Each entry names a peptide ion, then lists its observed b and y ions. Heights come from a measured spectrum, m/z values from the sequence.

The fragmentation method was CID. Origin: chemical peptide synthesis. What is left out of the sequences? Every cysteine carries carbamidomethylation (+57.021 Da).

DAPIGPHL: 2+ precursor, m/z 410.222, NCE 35
(132.102, 1) [y1]
(187.071, 4) [b2]
(212.121, 1) [y4(2+)]
(269.161, 1) [y2]
(284.124, 1) [b3]
(317.190, 100) [y6(2+)]
(344.674, 1) [b7(2+)]
(352.708, 1) [y7(2+)]
(366.214, 2) [y3]
(397.208, 3) [b4]
(423.235, 8) [y4]
(454.230, 1) [b5]
(536.319, 3) [y5]
(551.282, 1) [b6]
(633.372, 12) [y6]
(688.341, 1) [b7]
(704.409, 1) [y7]

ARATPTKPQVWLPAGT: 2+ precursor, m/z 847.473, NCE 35
(248.124, 1) [y3]
(299.183, 1) [b3]
(345.177, 33) [y4]
(400.230, 15) [b4]
(412.243, 1) [b8(2+)]
(458.261, 10) [y5]
(476.272, 1) [b9(2+)]
(497.283, 1) [b5]
(548.811, 1) [y10(2+)]
(598.331, 8) [b6]
(599.335, 3) [y11(2+)]
(618.846, 5) [b11(2+)]
(644.340, 5) [y6]
(675.388, 60) [b12(2+)]
(698.385, 3) [y13(2+)]
(723.914, 9) [b13(2+)]
(726.426, 62) [b7]
(743.409, 2) [y7]
(759.433, 25) [b14(2+)]
(787.944, 22) [b15(2+)]
(823.478, 9) [b8]
(871.467, 3) [y8]
(951.537, 15) [b9]
(968.520, 25) [y9]
(1050.605, 22) [b10]
(1096.615, 3) [y10]
(1197.663, 2) [y11]
(1236.685, 22) [b11]
(1294.715, 6) [y12]
(1349.769, 100) [b12]
(1395.763, 1) [y13]
(1446.822, 1) [b13]
(1466.800, 1) [y14]
(1517.859, 1) [b14]

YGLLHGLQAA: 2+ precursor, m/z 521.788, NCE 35
(161.092, 11) [y2]
(221.092, 4) [b2]
(289.151, 11) [y3]
(298.661, 1) [y6(2+)]
(321.174, 1) [b6(2+)]
(334.176, 7) [b3]
(355.203, 1) [y7(2+)]
(377.716, 1) [b7(2+)]
(402.235, 1) [y4]
(411.745, 8) [y8(2+)]
(441.745, 47) [b8(2+)]
(447.260, 5) [b4]
(459.256, 8) [y5]
(477.264, 100) [b9(2+)]
(584.319, 17) [b5]
(596.315, 13) [y6]
(641.341, 3) [b6]
(709.399, 10) [y7]
(754.425, 42) [b7]
(822.483, 6) [y8]
(879.505, 5) [y9]
(882.483, 75) [b8]
(953.520, 5) [b9]

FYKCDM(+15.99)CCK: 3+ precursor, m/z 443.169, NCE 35
(147.113, 1) [y1]
(154.075, 1) [y2(2+)]
(234.091, 1) [y3(2+)]
(300.136, 1) [b4(2+)]
(307.143, 3) [y2]
(307.608, 3) [y4(2+)]
(311.139, 9) [b2]
(357.649, 5) [b5(2+)]
(365.122, 1) [y5(2+)]
(431.167, 4) [b6(2+)]
(439.234, 1) [b3]
(445.137, 1) [y6(2+)]
(467.174, 7) [y3]
(509.185, 100) [y7(2+)]
(511.182, 1) [b7(2+)]
(590.716, 62) [y8(2+)]
(591.198, 54) [b8(2+)]
(599.265, 1) [b4]
(614.209, 5) [y4]
(714.292, 1) [b5]
(729.236, 2) [y5]
(861.327, 1) [b6]
(889.267, 4) [y6]
(1021.358, 1) [b7]

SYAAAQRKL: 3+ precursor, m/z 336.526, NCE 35
(132.102, 1) [y1]
(251.103, 13) [b2]
(260.197, 1) [y2]
(272.682, 1) [y4(2+)]
(308.200, 1) [y5(2+)]
(322.140, 1) [b3]
(343.719, 3) [y6(2+)]
(379.238, 100) [y7(2+)]
(393.177, 1) [b4]
(416.298, 1) [y3]
(438.738, 1) [b8(2+)]
(460.769, 5) [y8(2+)]
(464.214, 1) [b5]
(544.357, 1) [y4]
(615.394, 1) [y5]
(686.431, 1) [y6]
(757.468, 1) [y7]

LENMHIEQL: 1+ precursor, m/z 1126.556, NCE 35
(357.177, 2) [b3]
(389.203, 1) [y3]
(488.217, 2) [b4]
(502.287, 1) [y4]
(625.276, 52) [b5]
(639.346, 20) [y5]
(738.360, 100) [b6]
(770.387, 7) [y6]
(867.403, 67) [b7]
(884.429, 24) [y7]
(995.461, 88) [b8]
(1013.472, 4) [y8]

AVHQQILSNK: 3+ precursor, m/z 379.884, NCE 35
(131.081, 1) [y2(2+)]
(147.113, 1) [y1]
(171.113, 2) [b2]
(174.598, 1) [y3(2+)]
(218.619, 1) [b4(2+)]
(231.140, 10) [y4(2+)]
(261.156, 2) [y2]
(282.648, 10) [b5(2+)]
(287.682, 4) [y5(2+)]
(308.172, 3) [b3]
(339.190, 45) [b6(2+)]
(348.188, 40) [y3]
(351.711, 3) [y6(2+)]
(395.732, 10) [b7(2+)]
(415.740, 2) [y7(2+)]
(436.230, 2) [b4]
(439.248, 1) [b8(2+)]
(461.272, 100) [y4]
(484.270, 16) [y8(2+)]
(496.270, 1) [b9(2+)]
(533.804, 8) [y9(2+)]
(564.289, 21) [b5]
(574.356, 9) [y5]
(677.373, 11) [b6]
(702.414, 1) [y6]
(790.457, 1) [b7]
(830.473, 1) [y7]
(877.489, 1) [b8]

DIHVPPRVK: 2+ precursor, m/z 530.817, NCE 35
(229.118, 2) [b2]
(233.126, 1) [b4(2+)]
(246.181, 4) [y2]
(250.171, 1) [y4(2+)]
(330.179, 1) [b6(2+)]
(348.232, 7) [y6(2+)]
(366.177, 33) [b3]
(402.282, 7) [y3]
(408.230, 2) [b7(2+)]
(416.761, 29) [y7(2+)]
(465.246, 61) [b4]
(473.303, 42) [y8(2+)]
(499.335, 19) [y4]
(562.298, 2) [b5]
(596.388, 100) [y5]
(659.351, 4) [b6]
(695.456, 19) [y6]
(815.452, 6) [b7]
(832.515, 5) [y7]
(914.521, 10) [b8]
(945.599, 1) [y8]

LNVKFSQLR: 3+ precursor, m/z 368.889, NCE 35
(144.605, 1) [y2(2+)]
(175.119, 1) [y1]
(208.634, 1) [y3(2+)]
(228.134, 18) [b2]
(228.152, 18) [b4(2+)]
(252.150, 1) [y4(2+)]
(288.203, 8) [y2]
(301.687, 1) [b5(2+)]
(325.685, 3) [y5(2+)]
(327.203, 2) [b3]
(345.203, 1) [b6(2+)]
(389.732, 19) [y6(2+)]
(409.232, 1) [b7(2+)]
(416.262, 4) [y3]
(439.266, 100) [y7(2+)]
(455.298, 1) [b4]
(465.774, 1) [b8(2+)]
(496.288, 86) [y8(2+)]
(503.294, 2) [y4]
(602.366, 1) [b5]
(650.362, 6) [y5]
(689.398, 1) [b6]
(778.457, 1) [y6]
(817.457, 1) [b7]